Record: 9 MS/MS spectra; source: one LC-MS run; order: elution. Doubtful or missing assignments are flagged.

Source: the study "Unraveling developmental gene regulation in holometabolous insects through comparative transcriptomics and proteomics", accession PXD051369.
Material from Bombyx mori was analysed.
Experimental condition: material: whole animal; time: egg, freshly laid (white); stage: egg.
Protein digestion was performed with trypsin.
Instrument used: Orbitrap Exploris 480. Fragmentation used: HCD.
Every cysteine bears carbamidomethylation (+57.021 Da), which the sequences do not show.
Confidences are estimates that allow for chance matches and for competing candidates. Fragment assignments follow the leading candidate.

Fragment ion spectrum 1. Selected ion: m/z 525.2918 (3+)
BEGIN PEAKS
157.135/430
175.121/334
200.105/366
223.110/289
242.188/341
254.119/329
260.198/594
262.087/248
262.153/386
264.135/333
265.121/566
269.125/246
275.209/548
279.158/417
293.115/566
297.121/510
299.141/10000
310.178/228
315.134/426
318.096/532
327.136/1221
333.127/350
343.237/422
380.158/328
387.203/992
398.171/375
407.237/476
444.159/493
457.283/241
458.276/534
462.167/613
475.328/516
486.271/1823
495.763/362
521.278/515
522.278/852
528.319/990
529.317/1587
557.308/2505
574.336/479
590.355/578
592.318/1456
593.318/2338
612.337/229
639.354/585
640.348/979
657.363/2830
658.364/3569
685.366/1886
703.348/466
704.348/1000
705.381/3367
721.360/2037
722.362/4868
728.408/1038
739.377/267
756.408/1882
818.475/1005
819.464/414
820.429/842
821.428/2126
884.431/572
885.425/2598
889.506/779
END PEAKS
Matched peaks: y2 +KK = 275.209, y4 +SL = 475.328, y5 +D = 590.355, y6 +N[Deamidated] = 705.381, y7 +I = 818.475, y8 +A = 889.506, b3 +RTE = 387.203, b4 +V = 486.271, b5 +A = 557.308, b5²⁺ = 279.158, b6 +Q = 685.366, b7 +A = 756.408, b7-NH3 = 739.377, a4 = 458.276, a5 = 529.317, a7 = 728.408, int N[Deamidated]DS = 318.096
Interpretation: RTEVAQAIN[Deamidated]DSLKK - confident
Calculated monoisotopic mass: 1572.8471 Da
From protein: 3DE-3beta-reductase (101735876, A0A1B2G267)
Position in protein: 116-129

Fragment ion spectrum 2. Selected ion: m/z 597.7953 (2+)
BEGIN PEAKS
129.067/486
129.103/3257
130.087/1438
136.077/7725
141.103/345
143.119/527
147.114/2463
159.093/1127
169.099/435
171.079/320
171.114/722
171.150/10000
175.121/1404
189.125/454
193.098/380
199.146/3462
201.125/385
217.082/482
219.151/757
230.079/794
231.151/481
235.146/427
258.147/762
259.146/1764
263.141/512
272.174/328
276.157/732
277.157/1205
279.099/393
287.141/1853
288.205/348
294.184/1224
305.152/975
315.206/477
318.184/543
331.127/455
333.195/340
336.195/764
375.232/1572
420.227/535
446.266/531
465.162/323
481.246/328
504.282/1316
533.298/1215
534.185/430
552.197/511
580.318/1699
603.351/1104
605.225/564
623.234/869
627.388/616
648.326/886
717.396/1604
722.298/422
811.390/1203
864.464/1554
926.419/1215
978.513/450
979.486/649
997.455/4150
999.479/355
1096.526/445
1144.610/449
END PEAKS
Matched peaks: y1 +R = 175.121, y2 +L = 288.205, y4 +ES = 504.282, y5 +V = 603.351, y6 +N = 717.396, y7 +F = 864.464, y8 +N = 978.513, b2 +TN[Deamidated] = 217.082, b3 +N = 331.127, y8-NH3²⁺ = 481.246
Interpretation: TN[Deamidated]NFNVESLR - fairly confident
Calculated monoisotopic mass: 1193.5677 Da

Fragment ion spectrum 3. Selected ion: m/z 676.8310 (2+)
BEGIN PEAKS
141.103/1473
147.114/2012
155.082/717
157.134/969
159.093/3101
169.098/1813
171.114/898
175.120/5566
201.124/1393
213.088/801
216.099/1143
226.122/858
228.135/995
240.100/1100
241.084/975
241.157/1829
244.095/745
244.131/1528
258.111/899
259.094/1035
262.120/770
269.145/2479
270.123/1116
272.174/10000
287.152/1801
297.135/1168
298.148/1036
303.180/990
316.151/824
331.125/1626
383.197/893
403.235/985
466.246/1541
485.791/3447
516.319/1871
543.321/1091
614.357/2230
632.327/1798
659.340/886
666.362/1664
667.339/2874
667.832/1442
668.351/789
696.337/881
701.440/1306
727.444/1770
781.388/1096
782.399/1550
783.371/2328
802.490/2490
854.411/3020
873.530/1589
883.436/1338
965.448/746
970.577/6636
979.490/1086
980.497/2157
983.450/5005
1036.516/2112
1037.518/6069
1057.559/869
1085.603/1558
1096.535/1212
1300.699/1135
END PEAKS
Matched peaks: y1 +R = 175.120, y3 +GA = 303.180, y4 +Y = 466.246, y6 +SI = 666.362, y7 +D = 781.388, y9 +PT = 979.490, y10 +G = 1036.516, b2-H2O = 297.135, a2 = 287.152, imm. W = 159.093, y9+i = 980.497, y10+i = 1037.518
Interpretation: QWGPTDSIYGAR selected as M+2 - confident
Calculated monoisotopic mass: 1349.6364 Da
From protein: Glutaminyl-peptide cyclotransferase (A0A8R2GA92)
Position in protein: 185-196

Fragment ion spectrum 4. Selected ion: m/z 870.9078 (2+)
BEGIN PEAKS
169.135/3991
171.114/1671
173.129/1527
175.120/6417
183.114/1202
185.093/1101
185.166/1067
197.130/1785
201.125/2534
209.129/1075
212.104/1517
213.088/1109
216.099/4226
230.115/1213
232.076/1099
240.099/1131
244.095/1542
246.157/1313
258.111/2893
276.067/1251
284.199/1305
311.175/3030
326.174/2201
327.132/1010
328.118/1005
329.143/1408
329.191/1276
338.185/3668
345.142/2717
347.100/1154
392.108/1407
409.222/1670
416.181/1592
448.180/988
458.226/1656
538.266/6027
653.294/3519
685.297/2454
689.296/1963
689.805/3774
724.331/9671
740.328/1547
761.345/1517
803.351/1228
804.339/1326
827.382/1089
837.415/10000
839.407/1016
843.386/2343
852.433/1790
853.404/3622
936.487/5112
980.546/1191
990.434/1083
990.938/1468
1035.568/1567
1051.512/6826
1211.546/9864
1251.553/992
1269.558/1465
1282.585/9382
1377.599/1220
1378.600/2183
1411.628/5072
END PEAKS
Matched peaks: y1 +R = 175.120, y2 +A = 246.157, y3 +Y = 409.222, y4 +E = 538.266, y5 +D = 653.294, y6 +A = 724.331, y7 +I = 837.415, y8 +V = 936.487, y9 +D = 1051.512, y10 +C = 1211.546, y11 +A = 1282.585, y12 +E = 1411.628, b2 +LS = 201.125, b4 +QE = 458.226, b6 +AC = 689.296, y13-H2O²⁺ = 761.345, b2-H2O = 183.114, b3-H2O = 311.175, a2 = 173.129, int SQ = 216.099, int QE-CO = 230.115, int AC = 232.076, int QE-H2O = 240.099, int QE = 258.111, int CD = 276.067, int VIA = 284.199, int SQE-H2O = 327.132, int SQE = 345.142, int SQEA = 416.181
Interpretation: LSQEACDVIADEYAR selected as M+1 - confident
Calculated monoisotopic mass: 1738.7832 Da
From protein: DNA replication licensing factor MCM3 (101738840, A0A8R2AGM5)
Position in protein: 581-595

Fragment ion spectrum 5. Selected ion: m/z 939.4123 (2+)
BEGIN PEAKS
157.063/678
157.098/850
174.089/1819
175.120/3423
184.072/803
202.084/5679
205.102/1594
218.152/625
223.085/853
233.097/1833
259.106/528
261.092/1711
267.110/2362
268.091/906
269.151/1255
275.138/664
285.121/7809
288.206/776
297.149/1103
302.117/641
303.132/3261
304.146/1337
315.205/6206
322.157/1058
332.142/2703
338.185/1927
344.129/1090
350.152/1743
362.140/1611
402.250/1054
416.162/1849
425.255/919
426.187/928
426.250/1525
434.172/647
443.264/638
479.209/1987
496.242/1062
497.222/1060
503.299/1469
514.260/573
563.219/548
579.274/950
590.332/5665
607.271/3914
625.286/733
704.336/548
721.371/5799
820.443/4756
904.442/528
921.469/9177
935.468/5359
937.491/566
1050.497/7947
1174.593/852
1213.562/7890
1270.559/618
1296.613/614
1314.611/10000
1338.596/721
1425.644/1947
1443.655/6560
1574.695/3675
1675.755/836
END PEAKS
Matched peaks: y1 +R = 175.120, y2 +L = 288.206, y3 +N = 402.250, y4 +T = 503.299, y5 +S = 590.332, y6 +M = 721.371, y7 +V = 820.443, y8 +D = 935.468, y9 +D = 1050.497, y10 +Y = 1213.562, y11 +T = 1314.611, y12 +E = 1443.655, y13 +M = 1574.695, y14 +T = 1675.755, b2 +NS = 202.084, b3 +T = 303.132, b4 +M = 434.172, b5 +E = 563.219, y12-H2O = 1425.644, b2-H2O = 184.072, b3-H2O = 285.121, b4-H2O = 416.162, a2 = 174.089, a3 = 275.138, int TM-CO = 205.102, int TM = 233.097, int ME = 261.092, int TME-H2O = 344.129, int TME = 362.140
Interpretation: NSTMETYDDVMSTNLR selected as M+1 - confident
Calculated monoisotopic mass: 1875.7979 Da
From protein: Ketoreductase domain-containing protein (101736202, A0A8R1WN93)
Position in protein: 101-116

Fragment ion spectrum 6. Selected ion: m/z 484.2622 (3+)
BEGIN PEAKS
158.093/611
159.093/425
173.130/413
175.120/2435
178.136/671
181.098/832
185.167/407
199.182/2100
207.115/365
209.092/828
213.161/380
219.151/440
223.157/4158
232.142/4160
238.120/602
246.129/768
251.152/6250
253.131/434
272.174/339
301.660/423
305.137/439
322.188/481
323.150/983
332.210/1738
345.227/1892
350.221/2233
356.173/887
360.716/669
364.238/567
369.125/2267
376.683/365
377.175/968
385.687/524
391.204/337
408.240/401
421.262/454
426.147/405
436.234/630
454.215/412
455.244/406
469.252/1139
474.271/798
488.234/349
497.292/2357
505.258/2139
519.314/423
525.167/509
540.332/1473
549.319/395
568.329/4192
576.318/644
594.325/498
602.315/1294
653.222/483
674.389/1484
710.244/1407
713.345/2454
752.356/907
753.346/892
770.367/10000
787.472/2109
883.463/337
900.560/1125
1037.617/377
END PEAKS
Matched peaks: y1 +R = 175.120, y2 +G = 232.142, y3 +I = 345.227, y4 +C = 505.258, y4²⁺ = 253.131, y5 +P = 602.315, y5²⁺ = 301.660, y6 +E[Dehydrated] = 713.345, y7 +G = 770.367, y7²⁺ = 385.687, b2 +HL = 251.152, b3 +V = 350.221, b4 +F = 497.292, b5 +A = 568.329, y1-NH3 = 158.093, y4-NH3 = 488.234, y7-H2O = 752.356, y7-NH3 = 753.346, y7-H2O²⁺ = 376.683, y7-NH3²⁺ = 377.175, b3-H2O = 332.210, b7-H2O²⁺ = 360.716, a2 = 223.157, a5 = 540.332, int E[Dehydrated]P-CO = 181.098, int LV-CO = 185.167, int E[Dehydrated]P = 209.092, int LV = 213.161, int E[Dehydrated]PC = 369.125, int GE[Dehydrated]PC = 426.147
Interpretation: HLVFAIGE[Dehydrated]PCIGR - fairly confident
Calculated monoisotopic mass: 1449.7551 Da

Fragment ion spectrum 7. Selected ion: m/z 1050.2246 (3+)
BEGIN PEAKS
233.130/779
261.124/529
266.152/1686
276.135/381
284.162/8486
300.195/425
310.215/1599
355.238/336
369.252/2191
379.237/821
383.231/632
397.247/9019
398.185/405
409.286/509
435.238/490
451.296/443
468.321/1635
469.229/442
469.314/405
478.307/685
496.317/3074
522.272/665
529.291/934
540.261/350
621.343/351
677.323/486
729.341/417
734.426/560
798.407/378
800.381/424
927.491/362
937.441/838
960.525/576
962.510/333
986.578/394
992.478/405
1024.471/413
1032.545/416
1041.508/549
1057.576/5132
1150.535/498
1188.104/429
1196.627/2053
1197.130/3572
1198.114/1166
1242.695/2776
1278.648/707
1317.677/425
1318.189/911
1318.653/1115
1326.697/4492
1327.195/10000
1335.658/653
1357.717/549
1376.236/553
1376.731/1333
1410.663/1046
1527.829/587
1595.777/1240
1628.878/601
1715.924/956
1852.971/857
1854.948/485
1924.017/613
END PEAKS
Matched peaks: y3 +PYR = 435.238, y4 +S = 522.272, y5 +V = 621.343, y6 +I = 734.426, y8 +PE = 960.525, y9 +P = 1057.576, y9²⁺ = 529.291, y11 +GK = 1242.695, y12 +D = 1357.717, y14 +GL = 1527.829, y15 +T = 1628.878, y16 +S = 1715.924, y17 +H = 1852.971, y18 +A = 1924.017, y18²⁺ = 962.510, y22²⁺ = 1196.627, b3 +SPV = 284.162, b4 +L = 397.247, b5 +V = 496.317, y22-NH3²⁺ = 1188.104, y24-H2O²⁺ = 1317.677, b3-H2O = 266.152, b4-H2O = 379.237, b5-H2O = 478.307, a4 = 369.252, a5 = 468.321, int PY-CO = 233.130, int PY = 261.124, int IVS = 300.195, int PVL = 310.215, int PNW = 398.185, int PVLV = 409.286, int PNWAA = 540.261, int PNWAAH = 677.323, int PYPNWA = 729.341, y22²⁺+i = 1197.130, y24-H2O²⁺+i = 1318.189
Interpretation: SPVLVPYPNWAAHSTGLDGKPPEIVSPYR selected as M+1 - confident
Calculated monoisotopic mass: 3146.6189 Da

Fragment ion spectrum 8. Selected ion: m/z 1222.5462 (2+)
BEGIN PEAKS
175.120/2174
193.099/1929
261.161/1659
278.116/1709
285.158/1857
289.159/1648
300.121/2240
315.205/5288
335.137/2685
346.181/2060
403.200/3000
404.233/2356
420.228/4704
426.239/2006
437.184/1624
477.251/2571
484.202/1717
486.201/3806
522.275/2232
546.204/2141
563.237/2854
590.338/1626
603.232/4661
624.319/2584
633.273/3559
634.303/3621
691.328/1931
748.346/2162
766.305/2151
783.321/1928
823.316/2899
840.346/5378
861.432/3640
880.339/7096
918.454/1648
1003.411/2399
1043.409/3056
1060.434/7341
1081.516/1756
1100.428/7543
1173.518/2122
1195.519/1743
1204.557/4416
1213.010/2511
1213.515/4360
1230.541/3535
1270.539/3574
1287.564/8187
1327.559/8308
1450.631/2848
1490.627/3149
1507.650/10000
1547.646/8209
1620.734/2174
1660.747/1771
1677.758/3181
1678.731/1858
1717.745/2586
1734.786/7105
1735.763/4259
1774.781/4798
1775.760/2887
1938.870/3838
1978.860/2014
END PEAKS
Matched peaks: none made
Interpretation: not identified

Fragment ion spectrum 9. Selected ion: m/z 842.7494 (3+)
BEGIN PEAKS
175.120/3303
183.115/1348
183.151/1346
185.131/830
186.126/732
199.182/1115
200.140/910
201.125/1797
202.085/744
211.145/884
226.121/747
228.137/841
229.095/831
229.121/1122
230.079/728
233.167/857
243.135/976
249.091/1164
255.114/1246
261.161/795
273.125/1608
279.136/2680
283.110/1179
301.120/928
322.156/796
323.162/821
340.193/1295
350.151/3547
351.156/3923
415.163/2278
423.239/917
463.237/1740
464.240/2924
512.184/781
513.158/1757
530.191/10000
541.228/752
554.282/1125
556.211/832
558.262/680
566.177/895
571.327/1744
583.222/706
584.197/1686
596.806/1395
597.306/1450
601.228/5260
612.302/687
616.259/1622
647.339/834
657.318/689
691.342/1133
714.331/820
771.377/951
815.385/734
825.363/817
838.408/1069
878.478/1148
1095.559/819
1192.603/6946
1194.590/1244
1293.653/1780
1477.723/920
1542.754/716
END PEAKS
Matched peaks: y1 +R = 175.120, y3 +FT = 423.239, y4 +M = 554.282, y5 +H = 691.342, y6 +F = 838.408, y9 +GSL = 1095.559, y10 +P = 1192.603, y10²⁺ = 596.806, y11 +T = 1293.653, y11²⁺ = 647.339, y13²⁺ +TM[Oxidation] = 771.377, b2 +LS = 201.125, b5 +ENN = 558.262, b6 +V = 657.318, b2-H2O = 183.115, b5-NH3 = 541.228, y10²⁺+i = 597.306
Interpretation: LSENNVEVVTM[Oxidation]TPGSLFHMFTR selected as M+1 - confident
Calculated monoisotopic mass: 2524.2090 Da
From protein: Proteasome subunit alpha type (692836, A0A8R2DQD6)
Position in protein: 211-232